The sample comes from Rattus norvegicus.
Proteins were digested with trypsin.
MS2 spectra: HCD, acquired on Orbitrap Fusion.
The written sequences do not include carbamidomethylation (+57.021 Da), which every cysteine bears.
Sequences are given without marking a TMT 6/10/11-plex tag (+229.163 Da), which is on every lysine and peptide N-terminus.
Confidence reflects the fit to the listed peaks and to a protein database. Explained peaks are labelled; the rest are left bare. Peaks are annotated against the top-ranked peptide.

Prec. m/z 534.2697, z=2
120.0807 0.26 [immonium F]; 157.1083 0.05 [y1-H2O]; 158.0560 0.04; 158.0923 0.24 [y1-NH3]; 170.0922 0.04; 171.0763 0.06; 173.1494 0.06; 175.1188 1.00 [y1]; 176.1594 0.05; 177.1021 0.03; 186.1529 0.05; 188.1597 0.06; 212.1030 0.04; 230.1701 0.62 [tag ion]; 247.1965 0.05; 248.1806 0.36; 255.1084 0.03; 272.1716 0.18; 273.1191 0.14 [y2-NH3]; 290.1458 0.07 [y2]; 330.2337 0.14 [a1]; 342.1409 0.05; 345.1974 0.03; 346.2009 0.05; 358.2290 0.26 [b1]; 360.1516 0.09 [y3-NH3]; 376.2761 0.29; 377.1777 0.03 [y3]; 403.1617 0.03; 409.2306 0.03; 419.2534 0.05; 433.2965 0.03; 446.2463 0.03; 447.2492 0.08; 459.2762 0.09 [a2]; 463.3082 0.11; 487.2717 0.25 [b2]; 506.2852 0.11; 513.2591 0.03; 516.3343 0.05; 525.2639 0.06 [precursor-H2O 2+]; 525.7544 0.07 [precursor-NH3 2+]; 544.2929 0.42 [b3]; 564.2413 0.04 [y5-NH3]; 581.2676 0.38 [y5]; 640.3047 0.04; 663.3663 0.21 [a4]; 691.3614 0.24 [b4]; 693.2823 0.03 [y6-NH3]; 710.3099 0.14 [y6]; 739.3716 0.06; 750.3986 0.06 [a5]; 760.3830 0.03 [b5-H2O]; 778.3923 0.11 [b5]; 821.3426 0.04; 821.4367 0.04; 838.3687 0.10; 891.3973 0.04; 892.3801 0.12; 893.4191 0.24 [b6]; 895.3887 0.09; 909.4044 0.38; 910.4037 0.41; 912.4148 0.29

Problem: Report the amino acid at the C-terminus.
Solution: Arginine, written R.

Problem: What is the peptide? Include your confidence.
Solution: QEGFSDR
Estimated probability: 99%

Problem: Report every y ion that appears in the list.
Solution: y1, y2, y3, y5 and y6.

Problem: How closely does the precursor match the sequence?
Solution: The calculated m/z comes out at 534.2696, for an error of +0.2 ppm.